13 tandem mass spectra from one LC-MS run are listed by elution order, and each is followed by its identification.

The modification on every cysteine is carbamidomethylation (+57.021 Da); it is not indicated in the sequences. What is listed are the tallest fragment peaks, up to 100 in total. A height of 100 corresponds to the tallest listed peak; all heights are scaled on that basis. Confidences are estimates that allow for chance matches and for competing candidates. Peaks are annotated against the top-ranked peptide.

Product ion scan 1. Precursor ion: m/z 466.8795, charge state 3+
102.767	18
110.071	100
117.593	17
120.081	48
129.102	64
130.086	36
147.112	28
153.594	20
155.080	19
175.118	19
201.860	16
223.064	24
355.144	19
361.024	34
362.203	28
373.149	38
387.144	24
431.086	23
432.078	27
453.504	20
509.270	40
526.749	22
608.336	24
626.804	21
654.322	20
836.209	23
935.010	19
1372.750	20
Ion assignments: {"immonium H": 110.071, "immonium F": 120.081, "y1-H2O": 129.102, "y1-NH3": 130.086, "y1": 147.112, "y4": 362.203, "b6-H2O 2+": 387.144, "y5": 509.270, "y9 2+": 526.749, "y6": 608.336}
Leading candidate: QAM[Oxidation]CFHVFGGTK, fairly high
Molecular formula: C61H91N17O17S2 | Calculated monoisotopic mass: 1397.6220 Da | Measured neutral mass: 1397.617 Da | Order taken from the database: Q1-M3, C4-H6, G9-T11

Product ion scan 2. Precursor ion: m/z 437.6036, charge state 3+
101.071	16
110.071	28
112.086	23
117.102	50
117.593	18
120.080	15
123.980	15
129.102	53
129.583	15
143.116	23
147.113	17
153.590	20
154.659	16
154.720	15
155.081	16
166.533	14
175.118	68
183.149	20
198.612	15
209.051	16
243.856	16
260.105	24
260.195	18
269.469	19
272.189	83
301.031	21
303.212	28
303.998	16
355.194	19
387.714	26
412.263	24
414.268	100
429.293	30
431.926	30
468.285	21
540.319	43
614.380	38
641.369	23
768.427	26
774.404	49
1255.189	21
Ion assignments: {"immonium Q": 101.071, "immonium R-NH3": 112.086, "y1": 175.118, "y4 2+": 272.189, "b4": 412.263, "parent-NH3 3+": 431.926, "b5": 540.319, "y5-NH3": 641.369, "b7": 768.427}
Leading candidate: RIAAQLDVIRR, fairly high
Molecular formula: C56H103N21O15 | Calculated monoisotopic mass: 1309.7943 Da | Measured neutral mass: 1309.789 Da | Order taken from the database: R1-A4, L6-D7, V8-R10

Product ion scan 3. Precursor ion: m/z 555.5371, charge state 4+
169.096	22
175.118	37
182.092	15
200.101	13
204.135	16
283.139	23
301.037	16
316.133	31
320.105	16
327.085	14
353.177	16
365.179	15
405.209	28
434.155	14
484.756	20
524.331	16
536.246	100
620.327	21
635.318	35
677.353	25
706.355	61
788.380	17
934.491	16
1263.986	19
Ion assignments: {"y1": 175.118, "b2-H2O": 182.092, "b2": 200.101, "b3-H2O": 283.139, "y3": 405.209, "b10-H2O 2+": 484.756, "y4": 536.246, "b13-H2O 2+": 620.327, "y5": 635.318, "b14-H2O 2+": 677.353, "y6": 706.355}
Leading candidate: QATVIAAGHHALSNAAAVMTER, fairly high
Molecular formula: C93H155N31O30S | Calculated monoisotopic mass: 2218.1277 Da | Measured neutral mass: 2218.119 Da | Order taken from the database: Q1-A2, T3-A16, T20-E21

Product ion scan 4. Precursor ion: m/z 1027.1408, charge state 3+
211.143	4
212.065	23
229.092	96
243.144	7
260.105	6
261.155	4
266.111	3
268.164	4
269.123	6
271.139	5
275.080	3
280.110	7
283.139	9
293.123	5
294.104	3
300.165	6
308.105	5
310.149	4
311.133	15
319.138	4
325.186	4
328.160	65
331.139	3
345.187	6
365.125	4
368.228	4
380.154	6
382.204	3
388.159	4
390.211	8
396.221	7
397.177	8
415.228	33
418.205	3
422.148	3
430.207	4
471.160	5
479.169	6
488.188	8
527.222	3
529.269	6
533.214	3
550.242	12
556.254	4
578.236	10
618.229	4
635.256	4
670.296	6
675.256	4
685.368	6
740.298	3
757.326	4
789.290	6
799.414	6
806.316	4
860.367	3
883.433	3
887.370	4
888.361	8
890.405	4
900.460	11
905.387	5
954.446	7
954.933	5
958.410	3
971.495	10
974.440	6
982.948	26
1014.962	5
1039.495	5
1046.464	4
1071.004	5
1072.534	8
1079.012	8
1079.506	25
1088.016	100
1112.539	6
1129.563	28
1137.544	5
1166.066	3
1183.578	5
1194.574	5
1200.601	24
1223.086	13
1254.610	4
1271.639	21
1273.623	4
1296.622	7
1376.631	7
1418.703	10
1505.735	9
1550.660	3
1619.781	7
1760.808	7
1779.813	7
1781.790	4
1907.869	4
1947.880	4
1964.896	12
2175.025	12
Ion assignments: {"int PI": 211.143, "b2-NH3": 212.065, "b2": 229.092, "y2-H2O": 243.144, "int VC": 260.105, "y2": 261.155, "int PIG": 268.164, "int NPG": 269.123, "int GGGV": 271.139, "int CN": 275.080, "int CF-CO": 280.110, "a3": 300.165, "int CF": 308.105, "b3-H2O": 310.149, "b3-NH3": 311.133, "int FGGG": 319.138, "int PIGG": 325.186, "b3": 328.160, "int CFG": 365.125, "int PIGGA": 396.221, "y4": 415.228, "int CFGG": 422.148, "b4-NH3": 471.160, "b4": 488.188, "y5": 529.269, "int PIGGAC": 556.254, "b5-NH3": 618.229, "b5": 635.256, "b6-NH3": 675.256, "y6": 685.368, "b8-NH3": 789.290, "y7": 799.414, "b8": 806.316, "y8-NH3": 883.433, "b9-H2O": 887.370, "b9-NH3": 888.361, "y17 2+": 890.405, "y8": 900.460, "b9": 905.387, "y19 2+": 954.446, "y9": 971.495, "y20-NH3 2+": 974.440, "y20 2+": 982.948, "y21 2+": 1039.495, "y10": 1072.534, "y22-H2O 2+": 1079.012, "y22-NH3 2+": 1079.506, "y22 2+": 1088.016, "y11-NH3": 1112.539, "y11": 1129.563, "y23 2+": 1137.544, "y24 2+": 1166.066, "y12-NH3": 1183.578, "y25 2+": 1194.574, "y12": 1200.601, "y26 2+": 1223.086, "y13-NH3": 1254.610, "y13": 1271.639, "y27 2+": 1296.622, "y28 2+": 1376.631, "y14": 1418.703, "y15": 1505.735, "y16": 1619.781, "y17": 1779.813, "y19": 1907.869, "y20-NH3": 1947.880, "y20": 1964.896, "y22": 2175.025}
Leading candidate: NNVCFGGGVPIGGACNSFAAGTATNRNPGNK, high
Molecular formula: C127H199N43O43S2 | Calculated monoisotopic mass: 3078.4148 Da | Measured neutral mass: 3078.401 Da | Order taken from the database: G13-A14, P28-G29, N30-K31

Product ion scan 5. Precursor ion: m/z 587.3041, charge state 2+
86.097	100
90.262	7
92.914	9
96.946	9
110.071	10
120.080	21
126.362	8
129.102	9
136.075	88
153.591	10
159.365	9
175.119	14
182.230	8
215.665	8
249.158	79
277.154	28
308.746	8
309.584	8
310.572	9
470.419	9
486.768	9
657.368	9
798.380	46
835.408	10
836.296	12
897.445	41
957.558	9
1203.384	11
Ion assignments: {"immonium L/I": 86.097, "immonium F": 120.080, "immonium Y": 136.075, "y1": 175.119, "a2": 249.158, "b2": 277.154, "y7": 798.380, "y8": 897.445}
Leading candidate: IYVGFNTFGR, fairly high
Molecular formula: C56H80N14O14 | Calculated monoisotopic mass: 1172.5978 Da | Measured neutral mass: 1172.594 Da | Order taken from the database: I1-Y2, G4-G9

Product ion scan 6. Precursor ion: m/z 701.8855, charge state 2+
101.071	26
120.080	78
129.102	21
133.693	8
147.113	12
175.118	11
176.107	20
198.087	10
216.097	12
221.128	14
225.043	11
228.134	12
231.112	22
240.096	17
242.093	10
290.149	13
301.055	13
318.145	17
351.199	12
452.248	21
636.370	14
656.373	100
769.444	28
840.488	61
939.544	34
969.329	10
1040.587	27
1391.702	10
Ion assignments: {"a2": 101.071, "immonium F": 120.080, "y1": 175.118, "b3-H2O": 198.087, "b3": 216.097, "y6": 656.373, "y7": 769.444, "y8": 840.488, "y9": 939.544, "y10": 1040.587}
Leading candidate: AGSFTVALPSVTPR, fairly high
Molecular formula: C63H103N17O19 | Calculated monoisotopic mass: 1401.7616 Da | Measured neutral mass: 1401.756 Da | Order taken from the database: A1-S3, P9-P13

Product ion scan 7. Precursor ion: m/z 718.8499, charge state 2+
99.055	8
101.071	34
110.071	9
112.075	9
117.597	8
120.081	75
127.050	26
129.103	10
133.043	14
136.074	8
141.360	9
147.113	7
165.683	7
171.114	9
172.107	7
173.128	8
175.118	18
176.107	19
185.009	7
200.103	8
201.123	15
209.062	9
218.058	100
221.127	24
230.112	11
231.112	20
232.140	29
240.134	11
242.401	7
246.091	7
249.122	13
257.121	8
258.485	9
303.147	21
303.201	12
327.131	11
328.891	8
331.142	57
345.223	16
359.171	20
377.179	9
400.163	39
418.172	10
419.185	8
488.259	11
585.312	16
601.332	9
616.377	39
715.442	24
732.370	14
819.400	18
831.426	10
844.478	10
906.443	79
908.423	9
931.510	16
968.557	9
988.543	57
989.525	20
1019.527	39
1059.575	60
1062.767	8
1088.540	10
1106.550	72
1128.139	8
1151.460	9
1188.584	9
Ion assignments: {"immonium Q": 101.071, "a1": 133.043, "int GI": 171.114, "int IS-CO": 173.128, "y1": 175.118, "int IS": 201.123, "b2": 218.058, "y2": 232.140, "int QQ": 257.121, "a3": 303.147, "b3": 331.142, "b4-H2O": 400.163, "b4": 418.172, "y4": 488.259, "y5": 601.332, "y6": 732.370, "y7": 819.400, "y8": 906.443, "y9": 1019.527, "y10-H2O": 1088.540, "y10": 1106.550}
Leading candidate: CGISISSMLQQGR, high
Molecular formula: C57H101N19O20S2 | Calculated monoisotopic mass: 1435.6912 Da | Measured neutral mass: 1435.685 Da | Order taken from the database: C1-G2

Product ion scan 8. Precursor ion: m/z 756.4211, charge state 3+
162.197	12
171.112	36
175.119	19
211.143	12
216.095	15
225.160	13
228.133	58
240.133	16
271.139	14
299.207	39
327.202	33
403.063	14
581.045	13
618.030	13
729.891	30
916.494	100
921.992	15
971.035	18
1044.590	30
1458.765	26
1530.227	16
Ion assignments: {"b2": 171.112, "y1": 175.119, "int SQ": 216.095, "b3": 228.133, "int VGN": 271.139, "a4": 299.207, "b4": 327.202, "y13 2+": 729.891, "y8": 916.494, "y18 2+": 971.035, "y9": 1044.590, "y13": 1458.765}
Leading candidate: AVGVVGNLVSQAQKPGFVNQVR, fairly high
Molecular formula: C100H167N31O29 | Calculated monoisotopic mass: 2266.2546 Da | Measured neutral mass: 2266.241 Da | Order taken from the database: A1-V2, V5-V9, S10-Q13, P15-V21

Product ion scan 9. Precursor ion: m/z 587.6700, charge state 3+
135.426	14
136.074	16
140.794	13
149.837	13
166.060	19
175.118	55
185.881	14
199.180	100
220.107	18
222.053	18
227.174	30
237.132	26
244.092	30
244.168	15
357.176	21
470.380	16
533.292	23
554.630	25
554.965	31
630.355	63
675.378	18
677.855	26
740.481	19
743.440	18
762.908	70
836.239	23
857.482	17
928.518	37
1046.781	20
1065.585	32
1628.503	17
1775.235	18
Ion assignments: {"y1": 175.118, "a2": 199.180, "b2": 227.174, "int DAG": 244.092, "int LDAG": 357.176, "y10 2+": 533.292, "y6": 630.355, "y7": 743.440, "y8": 857.482, "y9": 928.518, "y10": 1065.585}
Leading candidate: LLDAGLLHANLPTVTGR, fairly high
Molecular formula: C78H133N23O23 | Calculated monoisotopic mass: 1759.9945 Da | Measured neutral mass: 1759.988 Da | Order taken from the database: D3-L7, P12-G16

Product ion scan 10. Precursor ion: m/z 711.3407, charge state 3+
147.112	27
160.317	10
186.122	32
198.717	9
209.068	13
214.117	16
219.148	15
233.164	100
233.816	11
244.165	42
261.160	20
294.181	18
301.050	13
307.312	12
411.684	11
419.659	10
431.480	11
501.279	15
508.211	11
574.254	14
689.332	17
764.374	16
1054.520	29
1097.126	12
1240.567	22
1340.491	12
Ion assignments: {"y1": 147.112, "int VN-CO": 186.122, "int VN": 214.117, "a2": 233.164, "b2": 261.160, "y2": 294.181, "y12 2+": 689.332, "y9": 1054.520, "y11": 1240.567}
Leading candidate: FIFVTM[Oxidation]HADPSYVNEAFK, fairly high
Molecular formula: C100H142N22O28S | Calculated monoisotopic mass: 2131.0085 Da | Measured neutral mass: 2131.000 Da | Order taken from the database: F1-I2, F3-M6, A8-D9, P10-A16

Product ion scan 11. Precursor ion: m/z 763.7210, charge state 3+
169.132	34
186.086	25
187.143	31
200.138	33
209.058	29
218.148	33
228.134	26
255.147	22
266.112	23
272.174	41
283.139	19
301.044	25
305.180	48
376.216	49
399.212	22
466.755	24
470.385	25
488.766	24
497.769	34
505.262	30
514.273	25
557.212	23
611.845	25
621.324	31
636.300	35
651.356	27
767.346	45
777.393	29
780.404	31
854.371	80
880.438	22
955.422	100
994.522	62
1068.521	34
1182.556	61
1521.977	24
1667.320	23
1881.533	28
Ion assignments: {"b2": 200.138, "y2": 218.148, "int IN": 228.134, "y3": 305.180, "y4": 376.216, "b10-H2O 2+": 488.766, "b10 2+": 497.769, "y5": 505.262, "y6": 636.300, "b7": 651.356, "y7": 767.346, "b8": 780.404, "y8": 854.371, "y9": 955.422, "b10": 994.522, "y10": 1068.521, "y11": 1182.556}
Leading candidate: AKGASHVETLINLTSMMEASAK, high
Molecular formula: C96H165N27O33S2 | Calculated monoisotopic mass: 2288.1505 Da | Measured neutral mass: 2288.141 Da | Order taken from the database: A1-K2, G3-V7, T9-L10, A21-K22

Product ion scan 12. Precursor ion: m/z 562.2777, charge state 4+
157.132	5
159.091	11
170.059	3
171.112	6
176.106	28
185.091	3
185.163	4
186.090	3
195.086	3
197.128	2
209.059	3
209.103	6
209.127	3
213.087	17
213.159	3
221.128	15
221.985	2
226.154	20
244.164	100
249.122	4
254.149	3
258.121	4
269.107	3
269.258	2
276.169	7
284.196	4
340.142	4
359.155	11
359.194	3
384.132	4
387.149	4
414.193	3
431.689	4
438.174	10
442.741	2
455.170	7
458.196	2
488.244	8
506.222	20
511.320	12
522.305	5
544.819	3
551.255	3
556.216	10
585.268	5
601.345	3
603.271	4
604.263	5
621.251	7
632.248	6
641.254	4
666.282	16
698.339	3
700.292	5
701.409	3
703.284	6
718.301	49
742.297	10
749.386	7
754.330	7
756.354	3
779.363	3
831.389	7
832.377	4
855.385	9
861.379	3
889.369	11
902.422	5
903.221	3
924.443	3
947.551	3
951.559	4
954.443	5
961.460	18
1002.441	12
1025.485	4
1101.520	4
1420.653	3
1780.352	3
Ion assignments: {"immonium W": 159.091, "a2": 221.128, "y2-H2O": 226.154, "y2": 244.164, "b2": 249.122, "int IVA": 284.196, "int MHA": 340.142, "int KDD": 359.155, "y3": 359.194, "int DMH": 384.132, "int DMHA": 455.170, "int DFKD": 506.222, "b9 2+": 551.255, "int PDFKD": 603.271, "b5": 632.248, "b6": 703.284, "int PDFKDD": 718.301, "y6": 749.386, "b7": 889.369, "y8": 961.460, "b8": 1002.441, "b9": 1101.520}
Leading candidate: FTDMHAWIVALPDFKDDPK, high
Molecular formula: C105H152N24O29S | Calculated monoisotopic mass: 2245.0878 Da | Measured neutral mass: 2245.082 Da | Order taken from the database: F1-T2, D3-H5, A10-L11, P12-D13, F14-D16, P18-K19

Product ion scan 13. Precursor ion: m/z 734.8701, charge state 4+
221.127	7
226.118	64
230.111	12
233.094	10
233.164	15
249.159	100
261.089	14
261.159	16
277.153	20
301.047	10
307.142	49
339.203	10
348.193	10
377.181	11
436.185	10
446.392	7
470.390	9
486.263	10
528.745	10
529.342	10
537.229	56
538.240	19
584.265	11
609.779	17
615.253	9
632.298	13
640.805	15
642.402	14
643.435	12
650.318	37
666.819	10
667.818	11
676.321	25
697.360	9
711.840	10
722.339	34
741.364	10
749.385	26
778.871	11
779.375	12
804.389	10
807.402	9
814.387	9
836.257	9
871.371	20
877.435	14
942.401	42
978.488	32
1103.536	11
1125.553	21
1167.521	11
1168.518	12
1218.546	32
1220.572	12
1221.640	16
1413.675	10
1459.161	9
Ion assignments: {"int PQ": 226.118, "int TQ": 230.111, "int LF-CO": 233.164, "a2": 249.159, "int LF": 261.159, "b2": 277.153, "y2": 307.142, "int PQL": 339.203, "b3": 348.193, "int FTQ": 377.181, "y3": 436.185, "y4": 537.229, "b11 2+": 609.779, "y5-H2O": 632.298, "y5": 650.318, "b13 2+": 722.339, "b7": 741.364, "y6": 749.385, "b14 2+": 778.871, "b14 2+ M+1": 779.375, "b15 2+": 814.387, "y7": 877.435, "y8": 978.488, "b10": 1103.536, "y9": 1125.553, "b11": 1218.546}
Leading candidate: YIAGQAHSQFDPQLAALFTQVITECK, high
Molecular formula: C132H202N34O40S | Calculated monoisotopic mass: 2935.4538 Da | Measured neutral mass: 2935.451 Da | Order taken from the database: Y1-I2, G4-H7, S8-F10, P12-Q13, A16-L17, C25-K26

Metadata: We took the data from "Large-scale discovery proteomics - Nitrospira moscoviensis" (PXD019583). The analysed material came from Nitrospira moscoviensis. Deep discovery proteomics of the nitrite-oxidizing bacterium Nitrospira moscoviensis grown on nitrite in a membrane bioreactor, to confirm expression of a genome-scale metabolic model. A soluble/whole-cell protein digest was split into 8 high pH reversed-phase fractions, and a membrane protein fraction was digested with five protease schemes; each was injected in duplicate. Experimental condition: run type: fraction series; strain: M-1; genome: NZ_CP011801.1; material: cells; medium: NOB mineral salts medium with nitrite; setting: membrane bioreactor, steady state; extract: soluble protein fraction, high pH reversed-phase fractionated; fraction: high pH fraction 7. The proteins had been digested by trypsin. These spectra were measured on Q Exactive.